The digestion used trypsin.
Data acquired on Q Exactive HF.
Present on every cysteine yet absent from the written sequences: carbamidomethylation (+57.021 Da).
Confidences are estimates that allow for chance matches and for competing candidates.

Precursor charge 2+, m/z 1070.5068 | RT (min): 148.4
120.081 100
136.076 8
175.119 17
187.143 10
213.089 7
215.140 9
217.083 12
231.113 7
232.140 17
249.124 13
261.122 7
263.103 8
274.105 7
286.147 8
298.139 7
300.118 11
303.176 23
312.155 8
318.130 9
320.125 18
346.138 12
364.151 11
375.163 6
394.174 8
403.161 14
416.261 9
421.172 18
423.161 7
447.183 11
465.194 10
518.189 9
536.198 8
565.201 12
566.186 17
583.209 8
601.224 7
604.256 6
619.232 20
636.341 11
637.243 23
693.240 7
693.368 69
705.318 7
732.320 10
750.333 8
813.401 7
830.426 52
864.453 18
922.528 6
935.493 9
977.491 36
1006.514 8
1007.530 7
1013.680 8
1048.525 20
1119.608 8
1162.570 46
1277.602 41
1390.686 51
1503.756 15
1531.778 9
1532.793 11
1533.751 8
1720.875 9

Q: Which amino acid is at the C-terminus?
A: Arginine, symbol R.

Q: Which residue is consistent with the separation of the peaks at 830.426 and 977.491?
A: The separation is 147.065, consistent with phenylalanine (F) at residue mass 147.068.

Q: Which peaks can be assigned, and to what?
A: 175.12: y(1) +R; 232.14: y(2) +G; 303.18: y(3) +A; 416.26: y(4) +I; 636.34: y(6) +GY; 693.37: y(7) +G; 830.43: y(8) +H; 977.49: y(9) +F; 1048.53: y(10) +A; 1162.57: y(11) +N; 1277.60: y(12) +D; 1390.69: y(13) +I; 1503.76: y(14) +I; 320.13: b(3) +GDF; 421.17: b(4) +T; 536.20: b(5) +D; 637.24: b(6) +T; 750.33: b(7) +I; 286.15: y(3)-NH3; 813.40: y(8)-NH3; 403.16: b(4)-H2O; 518.19: b(5)-H2O; 619.23: b(6)-H2O; 732.32: b(7)-H2O; 187.14: TI-CO internal; 215.14: TI internal; 217.08: TD internal; 231.11: FT-H2O internal; 249.12: FT internal; 263.10: DF internal; 300.12: TDT-H2O internal; 318.13: TDT internal; 346.14: DFT-H2O internal; 364.15: DFT internal; 465.19: FTDT internal; 120.08: immonium F; 136.08: immonium Y

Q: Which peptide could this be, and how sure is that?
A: GDFTDTIIDNAFHGGYIAGR
P(correct): 0.99

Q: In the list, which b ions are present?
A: b3, b4, b5, b6 and b7.